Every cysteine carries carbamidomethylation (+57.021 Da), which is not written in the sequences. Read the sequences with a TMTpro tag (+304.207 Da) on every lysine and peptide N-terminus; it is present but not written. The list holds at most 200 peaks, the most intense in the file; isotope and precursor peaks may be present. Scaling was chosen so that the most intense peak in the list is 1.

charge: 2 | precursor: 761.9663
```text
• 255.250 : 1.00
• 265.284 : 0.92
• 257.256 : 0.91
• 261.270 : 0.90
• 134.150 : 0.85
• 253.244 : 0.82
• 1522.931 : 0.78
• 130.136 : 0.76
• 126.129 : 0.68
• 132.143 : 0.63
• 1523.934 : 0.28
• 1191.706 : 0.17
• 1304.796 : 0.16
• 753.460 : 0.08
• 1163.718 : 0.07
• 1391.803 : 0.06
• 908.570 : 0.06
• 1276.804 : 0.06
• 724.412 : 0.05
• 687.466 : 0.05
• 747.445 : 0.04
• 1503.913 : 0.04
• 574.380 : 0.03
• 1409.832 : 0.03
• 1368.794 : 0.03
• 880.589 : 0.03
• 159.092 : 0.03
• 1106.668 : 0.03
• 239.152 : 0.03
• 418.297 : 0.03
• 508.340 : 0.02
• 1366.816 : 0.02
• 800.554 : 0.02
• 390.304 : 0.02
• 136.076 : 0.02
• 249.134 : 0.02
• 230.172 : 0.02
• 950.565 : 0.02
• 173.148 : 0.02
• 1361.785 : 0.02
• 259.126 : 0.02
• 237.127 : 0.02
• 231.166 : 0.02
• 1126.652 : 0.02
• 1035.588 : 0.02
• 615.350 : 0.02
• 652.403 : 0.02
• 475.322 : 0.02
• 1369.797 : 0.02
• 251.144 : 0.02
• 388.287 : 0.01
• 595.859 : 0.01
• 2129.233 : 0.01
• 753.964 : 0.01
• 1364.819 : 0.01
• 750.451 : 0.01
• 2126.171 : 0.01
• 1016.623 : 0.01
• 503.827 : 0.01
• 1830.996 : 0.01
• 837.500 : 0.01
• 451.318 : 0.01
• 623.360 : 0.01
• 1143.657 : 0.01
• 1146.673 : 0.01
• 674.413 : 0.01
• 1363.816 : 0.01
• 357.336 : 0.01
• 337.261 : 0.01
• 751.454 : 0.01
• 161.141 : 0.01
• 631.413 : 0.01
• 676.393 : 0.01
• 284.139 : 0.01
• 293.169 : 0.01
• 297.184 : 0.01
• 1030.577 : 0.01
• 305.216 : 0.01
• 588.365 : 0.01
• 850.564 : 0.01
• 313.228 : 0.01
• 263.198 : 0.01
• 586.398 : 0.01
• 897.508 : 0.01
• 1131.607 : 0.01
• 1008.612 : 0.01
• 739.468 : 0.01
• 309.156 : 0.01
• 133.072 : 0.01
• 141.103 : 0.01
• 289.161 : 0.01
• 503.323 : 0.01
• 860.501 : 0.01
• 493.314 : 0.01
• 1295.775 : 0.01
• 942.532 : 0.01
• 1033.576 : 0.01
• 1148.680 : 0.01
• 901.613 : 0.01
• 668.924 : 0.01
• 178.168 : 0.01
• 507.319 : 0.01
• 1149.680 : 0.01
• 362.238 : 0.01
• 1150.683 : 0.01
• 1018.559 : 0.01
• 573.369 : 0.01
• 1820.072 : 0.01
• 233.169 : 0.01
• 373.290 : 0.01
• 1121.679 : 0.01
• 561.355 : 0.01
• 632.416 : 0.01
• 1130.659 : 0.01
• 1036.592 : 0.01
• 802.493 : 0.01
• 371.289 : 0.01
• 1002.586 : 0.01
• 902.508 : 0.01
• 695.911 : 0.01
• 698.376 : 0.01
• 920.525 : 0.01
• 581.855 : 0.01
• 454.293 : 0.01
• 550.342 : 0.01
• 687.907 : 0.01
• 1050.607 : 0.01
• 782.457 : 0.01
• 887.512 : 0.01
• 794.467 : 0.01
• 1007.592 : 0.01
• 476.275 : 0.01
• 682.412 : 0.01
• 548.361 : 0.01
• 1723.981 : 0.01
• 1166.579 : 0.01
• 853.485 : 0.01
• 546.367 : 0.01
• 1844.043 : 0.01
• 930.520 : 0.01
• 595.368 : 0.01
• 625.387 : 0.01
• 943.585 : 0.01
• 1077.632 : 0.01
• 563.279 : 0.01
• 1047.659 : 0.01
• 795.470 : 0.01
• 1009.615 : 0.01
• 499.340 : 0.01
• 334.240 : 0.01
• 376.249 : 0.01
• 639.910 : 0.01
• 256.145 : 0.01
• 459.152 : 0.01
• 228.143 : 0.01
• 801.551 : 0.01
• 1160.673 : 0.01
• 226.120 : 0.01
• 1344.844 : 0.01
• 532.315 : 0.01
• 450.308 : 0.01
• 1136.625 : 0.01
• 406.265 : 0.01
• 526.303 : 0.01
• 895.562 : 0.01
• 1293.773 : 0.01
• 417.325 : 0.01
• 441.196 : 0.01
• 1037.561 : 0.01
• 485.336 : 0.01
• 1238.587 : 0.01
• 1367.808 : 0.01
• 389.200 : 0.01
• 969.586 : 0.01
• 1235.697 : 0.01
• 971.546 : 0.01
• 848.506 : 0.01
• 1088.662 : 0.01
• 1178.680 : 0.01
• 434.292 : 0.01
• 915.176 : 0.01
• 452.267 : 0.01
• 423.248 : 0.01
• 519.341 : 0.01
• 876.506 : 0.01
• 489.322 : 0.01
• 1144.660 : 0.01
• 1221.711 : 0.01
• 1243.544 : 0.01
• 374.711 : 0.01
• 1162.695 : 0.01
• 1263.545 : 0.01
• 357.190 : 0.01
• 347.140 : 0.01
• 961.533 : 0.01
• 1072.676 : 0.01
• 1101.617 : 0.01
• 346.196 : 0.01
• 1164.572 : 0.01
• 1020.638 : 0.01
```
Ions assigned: 615.350 y5, 1047.659 y6, 362.238 b1, 476.275 b2, 908.570 b3, 503.323 b4(2+), 1191.706 b5, 1304.796 b6, 1391.803 b7, 1143.657 y7-18, 687.907 b7-17(2+), 334.240 a1, 880.589 a3, 1163.718 a5, 753.460 parent-17(2+), 159.092 imm W, 126.129 reporter ion, 130.136 reporter ion, 132.143 reporter ion, 134.150 reporter ion, 753.964 parent-17(2+) iso1, 1144.660 y7-18 iso1
Shortlist:
* GNKPWISL, low, 50%
Observed mass: 1521.918 Da

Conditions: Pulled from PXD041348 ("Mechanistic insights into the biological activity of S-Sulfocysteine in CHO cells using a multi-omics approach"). Sample from Cricetulus griseus. Recorded for this sample: run type: fraction series; strain: CHO-K1 GS; material: cells; extract: tryptic peptides, high pH reversed-phase fraction; fraction: fraction 4. The proteins were cleaved with trypsin. The measurements were made on timsTOF Pro.